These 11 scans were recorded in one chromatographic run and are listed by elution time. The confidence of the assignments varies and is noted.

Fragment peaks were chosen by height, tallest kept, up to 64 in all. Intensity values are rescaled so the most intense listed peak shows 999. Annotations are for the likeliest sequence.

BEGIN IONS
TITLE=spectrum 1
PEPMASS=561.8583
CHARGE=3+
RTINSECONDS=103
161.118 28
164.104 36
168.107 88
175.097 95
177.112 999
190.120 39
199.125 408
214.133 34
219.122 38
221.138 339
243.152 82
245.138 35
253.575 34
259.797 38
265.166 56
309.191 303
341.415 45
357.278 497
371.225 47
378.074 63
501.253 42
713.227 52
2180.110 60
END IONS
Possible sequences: no confident match

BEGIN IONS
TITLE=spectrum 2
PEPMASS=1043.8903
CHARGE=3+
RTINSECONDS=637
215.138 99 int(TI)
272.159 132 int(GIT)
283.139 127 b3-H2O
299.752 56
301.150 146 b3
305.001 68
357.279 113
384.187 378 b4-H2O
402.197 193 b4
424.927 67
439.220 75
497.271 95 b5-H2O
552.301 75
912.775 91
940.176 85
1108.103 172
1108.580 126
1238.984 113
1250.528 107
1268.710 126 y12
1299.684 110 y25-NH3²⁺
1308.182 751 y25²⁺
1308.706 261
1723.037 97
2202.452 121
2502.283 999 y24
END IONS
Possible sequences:
1) NSVTILNSSGGITYNNLLNHALNSLTSALK (0.60)
2) something unlisted (0.40)

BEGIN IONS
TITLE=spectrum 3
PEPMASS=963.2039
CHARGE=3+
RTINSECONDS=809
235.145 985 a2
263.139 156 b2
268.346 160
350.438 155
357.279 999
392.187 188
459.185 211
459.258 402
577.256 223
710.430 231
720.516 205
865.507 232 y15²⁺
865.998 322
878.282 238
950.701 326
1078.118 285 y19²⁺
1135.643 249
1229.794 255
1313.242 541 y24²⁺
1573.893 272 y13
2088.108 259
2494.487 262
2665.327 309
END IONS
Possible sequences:
1) VYGGELNAQILGVISNYEILRPLVEK (0.60)
2) something unlisted (0.40)

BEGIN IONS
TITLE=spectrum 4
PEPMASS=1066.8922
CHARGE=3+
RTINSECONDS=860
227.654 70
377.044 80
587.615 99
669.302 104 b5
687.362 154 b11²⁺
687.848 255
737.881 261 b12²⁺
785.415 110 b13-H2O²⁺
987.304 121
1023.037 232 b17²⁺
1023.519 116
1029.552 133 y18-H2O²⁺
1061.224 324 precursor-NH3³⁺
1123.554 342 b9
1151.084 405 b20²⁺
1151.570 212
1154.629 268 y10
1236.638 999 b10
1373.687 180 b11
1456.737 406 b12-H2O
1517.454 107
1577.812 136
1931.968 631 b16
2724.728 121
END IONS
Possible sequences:
1) DFSYRPPFIIHTLSQELANAYLLQYAK (0.90)
Mods: none
Calculated monoisotopic mass: 3197.6550 Da
Precursor error: -0.1 ppm
Explained intensity: 78%

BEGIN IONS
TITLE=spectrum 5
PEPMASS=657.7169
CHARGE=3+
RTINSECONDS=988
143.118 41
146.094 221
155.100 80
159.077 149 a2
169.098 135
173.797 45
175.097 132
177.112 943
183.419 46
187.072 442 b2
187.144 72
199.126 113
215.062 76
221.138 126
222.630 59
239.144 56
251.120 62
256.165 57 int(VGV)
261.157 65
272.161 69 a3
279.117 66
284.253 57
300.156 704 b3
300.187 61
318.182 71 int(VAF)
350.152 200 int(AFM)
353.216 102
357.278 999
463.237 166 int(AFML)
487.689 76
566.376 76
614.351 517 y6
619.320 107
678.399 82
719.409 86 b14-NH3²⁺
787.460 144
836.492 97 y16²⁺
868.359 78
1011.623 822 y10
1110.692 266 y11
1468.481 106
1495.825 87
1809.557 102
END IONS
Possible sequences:
1) DALVAFMLVGVLKPVVGDK (0.90)
Mods: none
Calculated monoisotopic mass: 1970.1275 Da
Precursor error: +0.7 ppm
Explained intensity: 45%

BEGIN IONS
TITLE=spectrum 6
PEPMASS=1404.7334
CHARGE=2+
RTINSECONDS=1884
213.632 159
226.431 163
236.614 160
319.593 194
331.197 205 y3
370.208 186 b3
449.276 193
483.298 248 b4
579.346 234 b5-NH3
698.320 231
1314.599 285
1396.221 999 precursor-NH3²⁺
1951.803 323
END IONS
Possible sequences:
1) QLQLIQLVEVLEDDDERLVNDPSK (0.60)
2) something unlisted (0.40)

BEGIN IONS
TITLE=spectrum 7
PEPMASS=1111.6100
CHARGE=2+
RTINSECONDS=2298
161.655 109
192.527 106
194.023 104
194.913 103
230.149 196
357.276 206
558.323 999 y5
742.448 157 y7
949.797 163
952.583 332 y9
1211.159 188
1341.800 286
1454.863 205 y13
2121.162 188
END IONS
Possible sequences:
1) FGATYDILFLEPILAPLNSK (0.90)
Mods: none
Calculated monoisotopic mass: 2221.2035 Da
Precursor error: +0.9 ppm
Explained intensity: 51%

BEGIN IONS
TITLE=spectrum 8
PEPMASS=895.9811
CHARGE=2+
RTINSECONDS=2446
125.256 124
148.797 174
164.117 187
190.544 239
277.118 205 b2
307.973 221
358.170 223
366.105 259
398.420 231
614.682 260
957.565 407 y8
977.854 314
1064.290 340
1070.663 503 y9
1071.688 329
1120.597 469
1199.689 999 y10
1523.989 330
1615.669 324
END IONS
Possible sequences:
1) EFSDIELNLLDTILR (0.90)
Mods: none
Calculated monoisotopic mass: 1789.9462 Da
Precursor error: +0.8 ppm
Explained intensity: 34%

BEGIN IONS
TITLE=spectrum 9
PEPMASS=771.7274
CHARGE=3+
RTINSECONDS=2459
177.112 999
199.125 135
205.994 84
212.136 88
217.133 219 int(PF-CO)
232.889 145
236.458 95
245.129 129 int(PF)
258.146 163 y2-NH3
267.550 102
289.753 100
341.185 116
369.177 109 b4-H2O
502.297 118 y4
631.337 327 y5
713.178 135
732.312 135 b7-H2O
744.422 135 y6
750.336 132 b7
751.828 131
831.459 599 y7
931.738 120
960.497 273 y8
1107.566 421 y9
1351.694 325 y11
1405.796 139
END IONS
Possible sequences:
1) ESGIYAEIVPFFESIENIQK (0.90)
Mods: none
Calculated monoisotopic mass: 2312.1576 Da
Precursor error: +1.2 ppm
Explained intensity: 56%

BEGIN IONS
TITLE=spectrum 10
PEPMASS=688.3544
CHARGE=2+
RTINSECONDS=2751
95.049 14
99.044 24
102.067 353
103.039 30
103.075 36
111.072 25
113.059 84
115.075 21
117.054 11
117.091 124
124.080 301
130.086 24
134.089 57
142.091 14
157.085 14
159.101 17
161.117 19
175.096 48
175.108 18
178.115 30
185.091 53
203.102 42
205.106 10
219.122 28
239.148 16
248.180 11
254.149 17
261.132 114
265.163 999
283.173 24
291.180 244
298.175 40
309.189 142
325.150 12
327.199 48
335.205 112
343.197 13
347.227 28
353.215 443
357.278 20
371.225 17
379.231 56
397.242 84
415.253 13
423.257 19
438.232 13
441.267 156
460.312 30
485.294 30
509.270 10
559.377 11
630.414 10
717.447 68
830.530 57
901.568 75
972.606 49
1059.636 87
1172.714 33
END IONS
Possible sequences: unidentified

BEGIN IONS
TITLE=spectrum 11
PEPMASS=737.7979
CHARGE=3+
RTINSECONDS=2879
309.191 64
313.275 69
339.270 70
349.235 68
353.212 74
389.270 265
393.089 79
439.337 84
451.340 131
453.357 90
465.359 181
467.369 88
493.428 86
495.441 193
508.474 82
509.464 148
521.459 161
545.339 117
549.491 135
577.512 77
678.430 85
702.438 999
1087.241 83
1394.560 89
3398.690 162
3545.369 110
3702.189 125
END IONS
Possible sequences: none found

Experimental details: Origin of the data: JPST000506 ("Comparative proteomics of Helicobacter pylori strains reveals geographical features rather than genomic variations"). The sample: organism: Helicobacter pylori. Digested with trypsin.